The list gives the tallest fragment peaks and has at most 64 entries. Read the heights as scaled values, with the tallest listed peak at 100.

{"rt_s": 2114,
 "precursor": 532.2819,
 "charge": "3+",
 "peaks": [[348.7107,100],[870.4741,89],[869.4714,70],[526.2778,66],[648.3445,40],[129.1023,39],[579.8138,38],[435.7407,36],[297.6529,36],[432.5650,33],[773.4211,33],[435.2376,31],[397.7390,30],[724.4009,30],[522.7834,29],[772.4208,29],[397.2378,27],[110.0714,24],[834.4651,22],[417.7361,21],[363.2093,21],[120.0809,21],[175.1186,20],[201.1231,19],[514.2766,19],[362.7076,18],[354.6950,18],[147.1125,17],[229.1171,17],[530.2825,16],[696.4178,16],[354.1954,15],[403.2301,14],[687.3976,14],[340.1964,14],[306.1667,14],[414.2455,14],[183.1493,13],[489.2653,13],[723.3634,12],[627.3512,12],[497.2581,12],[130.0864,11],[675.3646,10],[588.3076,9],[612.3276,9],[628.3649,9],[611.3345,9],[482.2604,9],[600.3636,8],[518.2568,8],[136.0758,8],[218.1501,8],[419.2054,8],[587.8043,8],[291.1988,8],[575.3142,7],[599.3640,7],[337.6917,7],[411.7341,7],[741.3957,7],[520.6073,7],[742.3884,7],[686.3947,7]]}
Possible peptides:
1) EGIHVRLSGQDVER (90%)
Molecular formula: C66H111N23O23 | Theoretical neutral mass: 1593.8223 Da | Backbone bonds with an ion: 6 of 13 | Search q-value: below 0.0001 | Precursor neutral mass: 1593.824 Da | Order not fixed by the main ion series: E1-I3, R6-Q10, V12-E13
Assignments: y1 at 175.1186; y3 at 403.2301; y4 at 518.2568; y9²⁺ at 530.2825; y10²⁺ at 579.8138; y11²⁺ at 648.3445; y11³⁺ at 432.5650; b4-H2O at 419.2054; b6-H2O²⁺ at 337.6917; b11-H2O²⁺ at 587.8043; precursor-H2O³⁺ at 526.2778; int(RLSG) at 414.2455; Imm-H at 110.0714; b11-H2O²⁺ iso1 at 588.3076
Probably mixed in: DRKNPLPPSVGVADK (3+, m/z 531.63): y1 at 147.1125; y5 at 489.2653; b4 at 514.2766; y7 at 675.3646; y8 at 772.4208; y9 at 869.4714

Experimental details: The sample was obtained from Mus musculus. The sample: strain: NRAS-mutated mouse melanoma cells; material: cultured melanoma cells; medium: HAM F-12 with 10% fetal bovine serum; extract: anti-ARAF immunoprecipitation, on-bead tryptic digest. Digestion protease: trypsin. The fragmentation method was HCD, and the measurements were made on Q Exactive HF-X.